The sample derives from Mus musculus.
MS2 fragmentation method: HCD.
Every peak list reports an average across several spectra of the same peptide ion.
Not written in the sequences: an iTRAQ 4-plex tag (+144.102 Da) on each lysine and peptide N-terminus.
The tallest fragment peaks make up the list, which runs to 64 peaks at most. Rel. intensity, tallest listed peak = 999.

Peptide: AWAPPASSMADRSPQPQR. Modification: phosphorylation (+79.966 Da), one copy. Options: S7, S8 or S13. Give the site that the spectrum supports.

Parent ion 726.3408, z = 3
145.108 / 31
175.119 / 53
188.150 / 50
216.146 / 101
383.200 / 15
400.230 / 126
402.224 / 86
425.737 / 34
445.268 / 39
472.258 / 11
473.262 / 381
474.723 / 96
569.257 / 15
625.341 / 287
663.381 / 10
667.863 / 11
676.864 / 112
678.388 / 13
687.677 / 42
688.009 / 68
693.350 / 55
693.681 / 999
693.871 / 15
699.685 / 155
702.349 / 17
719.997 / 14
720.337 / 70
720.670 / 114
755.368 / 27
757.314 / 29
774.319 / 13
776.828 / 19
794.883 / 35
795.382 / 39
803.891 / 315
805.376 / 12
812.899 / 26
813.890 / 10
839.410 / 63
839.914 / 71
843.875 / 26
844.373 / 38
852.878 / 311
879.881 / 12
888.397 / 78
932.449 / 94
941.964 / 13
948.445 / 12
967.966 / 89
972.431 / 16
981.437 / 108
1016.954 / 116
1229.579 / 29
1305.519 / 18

Putting the modification on S13 matches y7(2+) at 474.723, y7 at 948.445 and b11 at 1229.579; putting it on S8 does not. Compatible with y7(2+) at 474.723, y7 at 948.445 and b11 at 1229.579: S13. Not compatible: S7. The modified residue is S13: AWAPPASSMADRS[+79.9663]PQPQR.

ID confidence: 99%
Fragment matches:
whole tag	145.108
y1	175.119
a1	188.150
b1	216.146
y3-NH3	383.200
y3	400.230
b2	402.224
y7-H3PO4(2+)	425.737
a3	445.268
b3	473.262
y7(2+)	474.723
y5	625.341
prec-H3PO4(3+)	693.681
prec-H2O(3+)	720.337
prec-NH3(3+)	720.670
y14-H3PO4(2+)	755.368
y15-H3PO4(2+)	803.891
y16-H3PO4(2+)	839.410
y16-H3PO4(2+) isotope	839.914
y15-H2O(2+)	843.875
y15-NH3(2+)	844.373
y15(2+)	852.878
y16-NH3(2+)	879.881
y16(2+)	888.397
y17-H3PO4(2+)	932.449
y7	948.445
y17-H2O(2+)	972.431
y17(2+)	981.437
b11	1229.579